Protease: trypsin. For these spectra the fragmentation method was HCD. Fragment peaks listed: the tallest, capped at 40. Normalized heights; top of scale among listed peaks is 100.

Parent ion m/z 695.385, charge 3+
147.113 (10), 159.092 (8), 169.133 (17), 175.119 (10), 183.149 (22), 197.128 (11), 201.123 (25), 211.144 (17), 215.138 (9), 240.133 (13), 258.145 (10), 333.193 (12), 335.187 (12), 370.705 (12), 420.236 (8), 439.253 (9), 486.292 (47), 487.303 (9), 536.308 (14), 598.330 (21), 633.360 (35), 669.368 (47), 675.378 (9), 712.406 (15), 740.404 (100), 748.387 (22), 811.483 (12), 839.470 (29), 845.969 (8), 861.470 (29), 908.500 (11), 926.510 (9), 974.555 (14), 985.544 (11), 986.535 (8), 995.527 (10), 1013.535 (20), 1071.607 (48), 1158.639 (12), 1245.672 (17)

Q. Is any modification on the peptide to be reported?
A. No.

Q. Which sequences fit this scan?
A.
1. ARDAALAAVSSPLLDFPIEK	confident

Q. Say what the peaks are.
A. b8 at 740.404; y9 at 1071.607; b7 at 669.368; y4 at 486.292; y5 at 633.360; b9 at 839.470; y7 at 861.470; y6 at 748.387; int(PL-CO) at 183.149; b6 at 598.330; b11 at 1013.535; y11 at 1245.672; int(PL) at 211.144; a8 at 712.406; y9++ at 536.308; y8 at 974.555; b7++ at 335.187; b8++ at 370.705; a9 at 811.483; y10 at 1158.639; b10-H2O at 908.500; a11 at 985.544; y2-H2O at 258.145; y1 at 147.113; b11-H2O at 995.527; int(PLLD) at 439.253; b10 at 926.510; b9++ at 420.236

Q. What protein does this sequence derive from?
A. Tubulin/FtsZ 2-layer sandwich domain-containing protein (PANT1444_LOCUS8147, A0A7S0EFR3, Phaeocystis antarctica), residues 74 to 93.

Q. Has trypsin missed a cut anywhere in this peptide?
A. Uncut after R2; total 1.

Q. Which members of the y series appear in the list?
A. y1, y4, y5, y6, y7, y8, y9, y10 and y11.

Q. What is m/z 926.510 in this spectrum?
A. m/z 926.510 corresponds to b10, i.e. the first 10 residues (ARDAALAAVS), charge 1+.